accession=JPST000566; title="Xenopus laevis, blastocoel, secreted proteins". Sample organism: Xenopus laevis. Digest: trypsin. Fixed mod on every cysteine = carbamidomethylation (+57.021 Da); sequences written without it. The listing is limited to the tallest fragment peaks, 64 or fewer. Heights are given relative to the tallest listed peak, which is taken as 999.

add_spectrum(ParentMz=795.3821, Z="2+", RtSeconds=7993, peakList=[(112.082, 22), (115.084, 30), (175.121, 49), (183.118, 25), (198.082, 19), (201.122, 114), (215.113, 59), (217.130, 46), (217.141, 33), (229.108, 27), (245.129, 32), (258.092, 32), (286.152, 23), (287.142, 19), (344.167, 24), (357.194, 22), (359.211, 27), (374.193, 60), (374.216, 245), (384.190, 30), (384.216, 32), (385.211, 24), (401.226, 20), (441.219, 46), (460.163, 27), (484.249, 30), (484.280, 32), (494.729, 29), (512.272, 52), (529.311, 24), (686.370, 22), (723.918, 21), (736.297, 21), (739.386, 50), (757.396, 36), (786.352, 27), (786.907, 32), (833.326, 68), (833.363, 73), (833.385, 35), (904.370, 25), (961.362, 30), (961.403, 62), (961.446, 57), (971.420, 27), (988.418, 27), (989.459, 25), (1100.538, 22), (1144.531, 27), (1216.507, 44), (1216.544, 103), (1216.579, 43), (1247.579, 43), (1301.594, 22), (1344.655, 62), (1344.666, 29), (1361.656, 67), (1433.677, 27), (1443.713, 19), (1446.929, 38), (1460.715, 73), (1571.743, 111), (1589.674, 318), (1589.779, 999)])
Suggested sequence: EVPFRGAPCSDAAGR
Chance of being right: 0.99
Close rivals: n/a
PTMs: only the fixed ones
Formula: C66H104N22O22S
Theoretical neutral mass: 1588.7416 Da
Precursor mass error: +5.0 ppm
Matched intensity: 31%
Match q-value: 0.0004
Neutral mass: 1588.750 Da
Order not fixed by the main ion series: P3-R5, C9-D11, A12-G14
Peak annotations:
y4: 374.216
a2: 201.122
b11: 1216.544
y14: 1460.715
y8: 833.363
y13: 1361.656
y10: 961.403
y13-NH3: 1344.655
y2-NH3: 215.113
b7-H2O: 739.386
y1: 175.121
y12-NH3: 1247.579
b7: 757.396
precursor-H2O²⁺: 786.352
y9: 904.370
y3-NH3: 286.152
b6: 686.370
y4-NH3: 357.194
y7: 736.297
internal PFR: 401.226
y14-NH3: 1443.713